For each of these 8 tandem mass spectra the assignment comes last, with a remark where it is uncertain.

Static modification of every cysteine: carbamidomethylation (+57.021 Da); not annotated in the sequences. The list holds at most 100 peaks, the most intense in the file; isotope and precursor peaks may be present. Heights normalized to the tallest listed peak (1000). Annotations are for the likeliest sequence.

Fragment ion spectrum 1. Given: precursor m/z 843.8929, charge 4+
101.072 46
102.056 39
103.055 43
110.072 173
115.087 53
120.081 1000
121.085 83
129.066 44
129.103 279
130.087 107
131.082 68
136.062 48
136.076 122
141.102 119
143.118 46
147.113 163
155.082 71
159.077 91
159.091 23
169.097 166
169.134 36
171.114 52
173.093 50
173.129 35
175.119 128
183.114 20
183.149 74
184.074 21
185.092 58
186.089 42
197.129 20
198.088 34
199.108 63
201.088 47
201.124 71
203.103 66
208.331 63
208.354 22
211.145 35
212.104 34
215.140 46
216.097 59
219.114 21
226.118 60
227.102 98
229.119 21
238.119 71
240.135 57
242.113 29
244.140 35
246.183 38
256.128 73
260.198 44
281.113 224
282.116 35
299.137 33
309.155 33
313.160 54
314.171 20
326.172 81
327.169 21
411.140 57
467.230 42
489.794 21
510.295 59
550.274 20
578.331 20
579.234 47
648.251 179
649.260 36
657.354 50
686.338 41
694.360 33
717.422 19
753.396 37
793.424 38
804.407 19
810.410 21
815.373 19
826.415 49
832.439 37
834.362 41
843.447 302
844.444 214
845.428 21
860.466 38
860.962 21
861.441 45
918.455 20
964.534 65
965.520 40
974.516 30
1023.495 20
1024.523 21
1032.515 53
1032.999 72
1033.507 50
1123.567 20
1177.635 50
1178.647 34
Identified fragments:
* 147.113 = y(1) +K
* 260.198 = y(2) +L
* 510.295 = y(4) +SY
* 657.354 = y(5) +F
* 964.534 = y(8) +GHL
* 1177.635 = y(11) +GGV
* 861.441 = y(16)^2
* 1032.515 = y(20)^2
* 244.140 = b(2) +SR
* 411.140 = b(3) +S(+79.97)
* 579.234 = b(5) +PA
* 834.362 = b(8) +SPA
* 129.103 = y(1)-H2O
* 130.087 = y(1)-NH3
* 1023.495 = y(20)-H2O^2
* 313.160 = b(3)-H3PO4
* 281.113 = b(5)-H2O^2
* 648.251 = b(6)-H2O
* 129.066 = int(AG)
* 131.082 = int(AS-CO)
* 141.102 = int(PA-CO)
* 155.082 = int(AT-H2O)
* 159.077 = int(AS)
* 169.097 = int(PA)
* 171.114 = int(TP-CO)
* 173.093 = int(AT)
* 185.092 = int(SP)
* 186.089 = int(QG)
* 198.088 = int(GTG-H2O)
* 199.108 = int(TP)
* 216.097 = int(GTG)
* 226.118 = int(PAG)
* 238.119 = int(PAS-H2O)
* 256.128 = int(PAS)
* 327.169 = int(ASPA)
* 101.072 = immonium Q
* 102.056 = immonium E
* 110.072 = immonium H
* 120.081 = immonium F
* 136.076 = immonium Y
* 121.085 = immonium F 13C
* 649.260 = b(6)-H2O 13C
* 1178.647 = y(11) 13C
Matches:
1. SRS(+79.97)PASPAGTGTGTPASSATDEQGGVGHLFSYLK as its M+1 isotope (80%)

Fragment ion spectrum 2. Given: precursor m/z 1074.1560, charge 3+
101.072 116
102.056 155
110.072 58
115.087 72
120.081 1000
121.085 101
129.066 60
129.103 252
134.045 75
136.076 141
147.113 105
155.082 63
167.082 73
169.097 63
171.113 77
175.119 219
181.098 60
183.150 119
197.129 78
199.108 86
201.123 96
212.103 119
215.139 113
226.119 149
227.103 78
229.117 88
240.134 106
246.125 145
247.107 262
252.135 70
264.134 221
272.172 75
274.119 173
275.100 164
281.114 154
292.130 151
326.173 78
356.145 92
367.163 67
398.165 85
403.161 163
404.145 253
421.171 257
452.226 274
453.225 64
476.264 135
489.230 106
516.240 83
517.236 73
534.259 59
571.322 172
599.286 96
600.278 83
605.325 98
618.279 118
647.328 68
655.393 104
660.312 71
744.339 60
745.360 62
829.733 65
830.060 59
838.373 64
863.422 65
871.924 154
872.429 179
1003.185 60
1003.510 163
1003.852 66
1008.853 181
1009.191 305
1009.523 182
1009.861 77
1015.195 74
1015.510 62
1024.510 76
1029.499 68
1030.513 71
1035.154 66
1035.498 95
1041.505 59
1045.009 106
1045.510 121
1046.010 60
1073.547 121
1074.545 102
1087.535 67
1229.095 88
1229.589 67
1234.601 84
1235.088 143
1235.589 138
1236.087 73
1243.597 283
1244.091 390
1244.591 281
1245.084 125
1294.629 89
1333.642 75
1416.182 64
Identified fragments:
* 175.119 = y(1) +R
* 452.226 = y(3) +YN
* 838.373 = y(7)
* 1333.642 = y(12)
* 292.130 = b(2) +QY
* 421.171 = b(3) +E
* 534.259 = b(4) +L
* 1030.513 = y(9)-H2O
* 871.924 = y(16)-H3PO4^2
* 1045.009 = y(19)-H3PO4^2
* 1243.597 = y(23)-H3PO4^2
* 274.119 = b(2)-H2O
* 275.100 = b(2)-NH3
* 403.161 = b(3)-H2O
* 404.145 = b(3)-NH3
* 516.240 = b(4)-H2O
* 517.236 = b(4)-NH3
* 618.279 = b(5)-NH3
* 101.072 = a(1)
* 264.134 = a(2)
* 398.165 = int(PNAD)
* 102.056 = immonium E
* 136.076 = immonium Y
* 453.225 = y(3) 13C
* 872.429 = y(16)-H3PO4^2 13C
* 1045.510 = y(19)-H3PO4^2 13C
* 1046.010 = y(19)-H3PO4^2 13C2
* 1244.091 = y(23)-H3PO4^2 13C
* 1244.591 = y(23)-H3PO4^2 13C2
* 1245.084 = y(23)-H3PO4^2 13C3
Matches:
1. QYELTPNADMSKPS(+79.97)SRPTSPLPSSDYNR as its M+2 isotope (35%)
2. QYELTPNADMSKPSS(+79.97)RPTSPLPSSDYNR as its M+2 isotope (35%)
3. QYELTPNADMSKPSSRPTS(+79.97)PLPSSDYNR as its M+2 isotope (10%)

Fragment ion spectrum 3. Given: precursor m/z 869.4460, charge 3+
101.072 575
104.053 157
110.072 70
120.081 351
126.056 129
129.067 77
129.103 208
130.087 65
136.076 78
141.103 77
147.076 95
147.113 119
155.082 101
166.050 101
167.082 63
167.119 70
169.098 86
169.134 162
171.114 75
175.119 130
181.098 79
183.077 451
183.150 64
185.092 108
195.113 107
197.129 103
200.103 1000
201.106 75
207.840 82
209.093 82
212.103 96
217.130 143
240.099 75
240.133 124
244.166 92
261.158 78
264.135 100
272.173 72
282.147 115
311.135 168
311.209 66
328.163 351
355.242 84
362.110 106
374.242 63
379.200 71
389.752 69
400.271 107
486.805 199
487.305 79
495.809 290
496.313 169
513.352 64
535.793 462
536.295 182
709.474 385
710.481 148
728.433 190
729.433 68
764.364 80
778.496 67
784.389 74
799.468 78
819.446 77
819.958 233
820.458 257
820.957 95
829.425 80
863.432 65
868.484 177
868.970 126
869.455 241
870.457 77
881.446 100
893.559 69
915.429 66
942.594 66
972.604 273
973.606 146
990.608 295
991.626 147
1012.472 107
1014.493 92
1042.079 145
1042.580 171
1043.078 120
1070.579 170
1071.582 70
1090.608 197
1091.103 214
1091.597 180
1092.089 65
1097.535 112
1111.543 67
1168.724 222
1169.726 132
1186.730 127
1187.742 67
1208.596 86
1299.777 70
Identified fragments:
* 147.113 = y(1) +K
* 244.166 = y(2) +P
* 400.271 = y(3) +R
* 513.352 = y(4) +I
* 709.474 = y(6) +PV
* 355.242 = y(6)^2
* 1070.579 = y(9) +PPS(+79.97)
* 535.793 = y(9)^2
* 200.103 = b(2) +AQ
* 328.163 = b(3) +Q
* 1208.596 = b(12)
* 129.103 = y(1)-H2O
* 130.087 = y(1)-NH3
* 778.496 = y(7)-H3PO4
* 389.752 = y(7)-H3PO4^2
* 972.604 = y(9)-H3PO4
* 486.805 = y(9)-H3PO4^2
* 1168.724 = y(11)-H3PO4
* 1299.777 = y(12)-H3PO4
* 1042.079 = y(20)-H3PO4^2
* 1090.608 = y(21)-H3PO4^2
* 183.077 = b(2)-NH3
* 311.135 = b(3)-NH3
* 863.432 = precursor-NH3^3
* 167.082 = int(PS-H2O)
* 167.119 = int(PP-CO)
* 169.134 = int(PV-CO)
* 185.092 = int(PS)
* 195.113 = int(PP)
* 197.129 = int(PV)
* 264.135 = int(PPS-H2O)
* 282.147 = int(PPS)
* 362.110 = int(PPS(+79.97))
* 379.200 = int(PPPS)
* 101.072 = immonium Q
* 104.053 = immonium M
* 201.106 = b(2) 13C
* 487.305 = y(9)-H3PO4^2 13C
* 536.295 = y(9)^2 13C
* 710.481 = y(6) 13C
* 973.606 = y(9)-H3PO4 13C
* 1042.580 = y(20)-H3PO4^2 13C
* 1043.078 = y(20)-H3PO4^2 13C2
* 1071.582 = y(9) 13C
* 1091.103 = y(21)-H3PO4^2 13C
* 1091.597 = y(21)-H3PO4^2 13C2
* 1092.089 = y(21)-H3PO4^2 13C3
* 1169.726 = y(11)-H3PO4 13C
Matches:
1. AQQPPPSSSQTVMPVPPS(+79.97)PVIRPK as its M+1 isotope (99%)

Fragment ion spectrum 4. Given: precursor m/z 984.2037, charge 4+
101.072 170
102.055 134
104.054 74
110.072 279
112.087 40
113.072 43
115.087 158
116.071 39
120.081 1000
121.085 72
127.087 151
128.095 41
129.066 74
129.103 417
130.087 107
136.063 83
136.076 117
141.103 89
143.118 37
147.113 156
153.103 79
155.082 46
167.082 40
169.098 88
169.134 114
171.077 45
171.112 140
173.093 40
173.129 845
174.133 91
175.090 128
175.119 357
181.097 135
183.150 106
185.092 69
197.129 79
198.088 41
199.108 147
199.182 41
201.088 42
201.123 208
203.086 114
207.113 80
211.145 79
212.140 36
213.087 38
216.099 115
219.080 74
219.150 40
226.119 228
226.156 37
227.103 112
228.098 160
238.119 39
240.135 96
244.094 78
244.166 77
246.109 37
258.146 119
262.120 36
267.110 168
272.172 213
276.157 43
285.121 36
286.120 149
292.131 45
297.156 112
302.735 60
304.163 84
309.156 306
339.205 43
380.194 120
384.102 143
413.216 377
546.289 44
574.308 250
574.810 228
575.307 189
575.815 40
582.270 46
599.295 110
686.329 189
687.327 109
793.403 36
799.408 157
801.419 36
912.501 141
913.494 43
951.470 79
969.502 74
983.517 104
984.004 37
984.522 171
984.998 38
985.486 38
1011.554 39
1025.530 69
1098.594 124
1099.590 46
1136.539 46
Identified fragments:
* 147.113 = y(1) +K
* 276.157 = y(2) +E
* 413.216 = y(3) +H
* 207.113 = y(3)^2
* 599.295 = y(4) +W
* 686.329 = y(5) +S
* 799.408 = y(6) +L
* 912.501 = y(7) +L
* 1011.554 = y(8) +V
* 1098.594 = y(9) +S
* 203.086 = b(2) +AM
* 384.102 = b(3) +T(+79.97)
* 129.103 = y(1)-H2O
* 130.087 = y(1)-NH3
* 258.146 = y(2)-H2O
* 286.120 = b(3)-H3PO4
* 582.270 = b(6)-H3PO4
* 175.090 = a(2)
* 198.088 = int(GSA-H2O)
* 216.099 = int(GSA)
* 228.098 = int(STG-H2O)
* 246.109 = int(STG)
* 292.131 = int(GFS)
* 297.156 = int(PQA)
* 101.072 = immonium Q
* 102.055 = immonium E
* 104.054 = immonium M
* 110.072 = immonium H
* 112.087 = immonium R-NH3
* 120.081 = immonium F
* 121.085 = immonium F 13C
* 687.327 = y(5) 13C
* 1099.590 = y(9) 13C
Matches:
1. AMT(+79.97)PQATGFSQVSQRPMAANESTGSAM(+15.99)SVLLSWHEK as its M+2 isotope (45%)
2. AMT(+79.97)PQATGFSQVSQRPM(+15.99)AANESTGSAMSVLLSWHEK as its M+2 isotope (35%)

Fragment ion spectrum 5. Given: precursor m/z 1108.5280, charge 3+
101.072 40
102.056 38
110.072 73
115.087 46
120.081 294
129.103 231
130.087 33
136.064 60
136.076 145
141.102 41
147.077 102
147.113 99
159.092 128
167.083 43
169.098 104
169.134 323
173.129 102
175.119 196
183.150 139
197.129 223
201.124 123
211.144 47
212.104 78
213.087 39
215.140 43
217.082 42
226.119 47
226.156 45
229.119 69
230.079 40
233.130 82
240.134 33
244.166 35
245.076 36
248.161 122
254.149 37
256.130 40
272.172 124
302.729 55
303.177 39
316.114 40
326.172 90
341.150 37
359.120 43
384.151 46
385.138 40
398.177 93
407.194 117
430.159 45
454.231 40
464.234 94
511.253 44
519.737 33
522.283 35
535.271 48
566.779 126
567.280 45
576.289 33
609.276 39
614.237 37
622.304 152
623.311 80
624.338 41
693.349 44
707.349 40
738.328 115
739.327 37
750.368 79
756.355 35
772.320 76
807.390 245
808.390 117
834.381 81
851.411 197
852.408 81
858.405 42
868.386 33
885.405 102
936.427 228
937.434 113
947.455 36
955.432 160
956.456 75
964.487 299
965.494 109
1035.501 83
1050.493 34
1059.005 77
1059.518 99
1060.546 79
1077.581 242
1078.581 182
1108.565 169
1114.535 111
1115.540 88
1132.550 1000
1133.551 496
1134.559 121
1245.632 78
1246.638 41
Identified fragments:
* 147.113 = y(1) +K
* 248.161 = y(2) +T
* 464.234 = y(4) +SE
* 535.271 = y(5) +A
* 622.304 = y(6) +S
* 693.349 = y(7) +A
* 750.368 = y(8) +G
* 807.390 = y(9) +G
* 936.427 = y(10) +E
* 1035.501 = y(11) +V
* 1132.550 = y(12) +P
* 566.779 = y(12)^2
* 1245.632 = y(13) +I
* 129.103 = y(1)-H2O
* 130.087 = y(1)-NH3
* 1114.535 = y(12)-H2O
* 398.177 = b(4)-H3PO4
* 609.276 = b(6)-H3PO4
* 738.328 = b(7)-H3PO4
* 851.411 = b(8)-H3PO4
* 964.487 = b(9)-H3PO4
* 1077.581 = b(10)-H3PO4
* 169.134 = int(PV-CO)
* 173.129 = int(SL-CO)
* 183.150 = int(IP-CO)
* 197.129 = int(PV)
* 201.124 = int(SL)
* 211.144 = int(IP)
* 212.104 = int(PN)
* 215.140 = int(IT)
* 217.082 = int(SE)
* 229.119 = int(VE)
* 230.079 = int(ND)
* 245.076 = int(DE)
* 316.114 = int(DEA)
* 326.172 = int(PVE)
* 359.120 = int(NDE)
* 430.159 = int(ANDE)
* 454.231 = int(PNEL)
* 511.253 = int(PVEGGA)
* 102.056 = immonium E
* 159.092 = immonium W
* 567.280 = y(12)^2 13C
* 623.311 = y(6) 13C
* 739.327 = b(7)-H3PO4 13C
* 808.390 = y(9) 13C
* 852.408 = b(8)-H3PO4 13C
* 937.434 = y(10) 13C
* 965.494 = b(9)-H3PO4 13C
* 1078.581 = b(10)-H3PO4 13C
* 1115.540 = y(12)-H2O 13C
* 1133.551 = y(12) 13C
* 1134.559 = y(12) 13C2
* 1246.638 = y(13) 13C
Matches:
1. AT(+79.97)WGPNELLITTANDEASLIPVEGGASASETK as its M+1 isotope (90%)
2. AT(+79.97)WGPNELLITTAN(+0.98)DEASLIPVEGGASASETK (10%)

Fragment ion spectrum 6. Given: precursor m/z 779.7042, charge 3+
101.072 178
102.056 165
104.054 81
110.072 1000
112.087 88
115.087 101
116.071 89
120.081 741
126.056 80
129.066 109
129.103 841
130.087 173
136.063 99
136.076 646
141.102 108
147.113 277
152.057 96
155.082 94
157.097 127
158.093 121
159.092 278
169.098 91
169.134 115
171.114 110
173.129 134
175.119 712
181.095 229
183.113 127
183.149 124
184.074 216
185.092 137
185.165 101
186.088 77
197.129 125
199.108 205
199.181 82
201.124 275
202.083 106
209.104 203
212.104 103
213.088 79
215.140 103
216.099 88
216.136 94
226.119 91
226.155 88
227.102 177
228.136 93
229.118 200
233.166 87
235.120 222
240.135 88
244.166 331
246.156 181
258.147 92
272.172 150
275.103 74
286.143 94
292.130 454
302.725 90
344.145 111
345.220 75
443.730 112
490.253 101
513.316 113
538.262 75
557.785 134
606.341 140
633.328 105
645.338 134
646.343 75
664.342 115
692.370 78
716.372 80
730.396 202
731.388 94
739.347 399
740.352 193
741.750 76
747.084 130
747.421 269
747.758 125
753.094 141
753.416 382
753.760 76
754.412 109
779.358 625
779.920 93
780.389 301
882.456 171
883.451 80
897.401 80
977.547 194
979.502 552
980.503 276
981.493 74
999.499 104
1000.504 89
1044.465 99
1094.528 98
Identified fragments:
* 175.119 = y(1) +R
* 246.156 = y(2) +A
* 345.220 = y(3) +V
* 606.341 = y(5) +NF
* 753.416 = y(6) +F
* 882.456 = y(7) +E
* 979.502 = y(8) +P
* 490.253 = y(8)^2
* 1094.528 = y(9) +D
* 202.083 = b(2) +SN
* 158.093 = y(1)-NH3
* 184.074 = b(2)-H2O
* 897.401 = b(9)-H2O
* 228.136 = int(AGV)
* 344.145 = int(LDD)
* 102.056 = immonium E
* 112.087 = immonium R-NH3
* 120.081 = immonium F
* 159.092 = immonium W
* 980.503 = y(8) 13C
Matches:
1. SNWGNAGVEVLDDPEFNFVAR as its M+1 isotope (90%)

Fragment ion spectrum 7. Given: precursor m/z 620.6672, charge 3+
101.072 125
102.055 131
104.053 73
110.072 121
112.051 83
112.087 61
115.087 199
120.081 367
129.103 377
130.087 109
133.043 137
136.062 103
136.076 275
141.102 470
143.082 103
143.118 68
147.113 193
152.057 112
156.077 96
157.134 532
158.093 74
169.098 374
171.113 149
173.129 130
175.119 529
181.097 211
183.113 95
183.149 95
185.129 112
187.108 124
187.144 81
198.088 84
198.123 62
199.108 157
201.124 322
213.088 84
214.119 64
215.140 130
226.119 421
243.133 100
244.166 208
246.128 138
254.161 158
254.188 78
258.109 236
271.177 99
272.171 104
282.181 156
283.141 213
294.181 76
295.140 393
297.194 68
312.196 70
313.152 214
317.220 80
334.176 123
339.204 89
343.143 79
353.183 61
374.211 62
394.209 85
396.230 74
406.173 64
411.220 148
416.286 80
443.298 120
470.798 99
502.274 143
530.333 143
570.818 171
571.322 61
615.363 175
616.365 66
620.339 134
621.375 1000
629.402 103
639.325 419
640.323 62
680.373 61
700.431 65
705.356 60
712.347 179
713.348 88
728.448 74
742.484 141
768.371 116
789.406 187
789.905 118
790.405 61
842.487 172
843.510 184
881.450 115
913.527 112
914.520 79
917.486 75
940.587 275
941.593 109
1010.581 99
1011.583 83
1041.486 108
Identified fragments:
* 147.113 = y(1) +K
* 317.220 = y(3) +GL
* 416.286 = y(4) +V
* 530.333 = y(5) +N
* 629.402 = y(6) +V
* 742.484 = y(7) +L
* 940.587 = y(9) +PT
* 470.798 = y(9)^2
* 129.103 = y(1)-H2O
* 130.087 = y(1)-NH3
* 169.098 = b(2)-H3PO4
* 282.181 = b(3)-H3PO4
* 411.220 = b(4)-H3PO4
* 101.072 = immonium Q
* 102.055 = immonium E
* 941.593 = y(9) 13C
Matches:
1. S(+79.97)VLEPQSVPTLVNVGLK (45%)
2. SVLEPQS(+79.97)VPTLVNVGLK (45%)

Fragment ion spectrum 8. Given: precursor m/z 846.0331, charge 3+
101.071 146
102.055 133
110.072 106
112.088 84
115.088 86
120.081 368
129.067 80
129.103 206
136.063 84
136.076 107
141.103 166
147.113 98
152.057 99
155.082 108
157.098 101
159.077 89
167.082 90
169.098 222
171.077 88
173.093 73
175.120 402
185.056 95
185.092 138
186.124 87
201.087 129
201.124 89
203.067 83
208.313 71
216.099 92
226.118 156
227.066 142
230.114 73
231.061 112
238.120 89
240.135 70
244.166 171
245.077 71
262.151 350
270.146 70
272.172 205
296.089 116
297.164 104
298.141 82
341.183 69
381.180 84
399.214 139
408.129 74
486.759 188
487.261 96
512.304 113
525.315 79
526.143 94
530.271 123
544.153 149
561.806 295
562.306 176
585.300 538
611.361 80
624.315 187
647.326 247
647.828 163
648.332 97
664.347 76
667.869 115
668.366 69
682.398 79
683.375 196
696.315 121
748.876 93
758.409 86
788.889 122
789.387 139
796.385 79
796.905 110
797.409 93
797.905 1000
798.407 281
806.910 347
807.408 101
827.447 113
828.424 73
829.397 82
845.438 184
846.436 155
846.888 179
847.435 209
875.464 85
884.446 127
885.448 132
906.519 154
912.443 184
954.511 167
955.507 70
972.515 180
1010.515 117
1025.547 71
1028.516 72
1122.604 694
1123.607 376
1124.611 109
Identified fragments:
* 175.120 = y(1) +R
* 262.151 = y(2) +S
* 399.214 = y(3) +H
* 611.361 = y(5) +VI
* 682.398 = y(6) +A
* 954.511 = y(9) +GSQ
* 1025.547 = y(10) +A
* 1122.604 = y(11) +P
* 561.806 = y(11)^2
* 231.061 = b(2) +DD
* 544.153 = b(5)-H3PO4
* 203.067 = a(2)
* 216.099 = int(AGS)
* 226.118 = int(PAG)
* 101.071 = immonium Q
* 102.055 = immonium E
* 110.072 = immonium H
* 112.088 = immonium R-NH3
* 562.306 = y(11)^2 13C
* 955.507 = y(9) 13C
* 1123.607 = y(11) 13C
* 1124.611 = y(11) 13C2
Matches:
1. DDES(+79.97)DIEAGDSSLPAGSQAVIHSR (50%)
2. DDESDIEAGDS(+79.97)SLPAGSQAVIHSR (25%)
3. DDESDIEAGDSS(+79.97)LPAGSQAVIHSR (25%)

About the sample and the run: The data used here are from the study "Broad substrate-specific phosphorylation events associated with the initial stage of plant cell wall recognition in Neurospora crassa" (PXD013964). Species sampled: Neurospora crassa. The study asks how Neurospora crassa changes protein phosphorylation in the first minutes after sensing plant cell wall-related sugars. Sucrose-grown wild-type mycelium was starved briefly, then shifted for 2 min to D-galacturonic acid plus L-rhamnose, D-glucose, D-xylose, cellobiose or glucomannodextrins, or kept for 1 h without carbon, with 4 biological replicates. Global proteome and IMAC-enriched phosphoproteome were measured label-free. Protease used: trypsin. Acquisition was done on Q Exactive.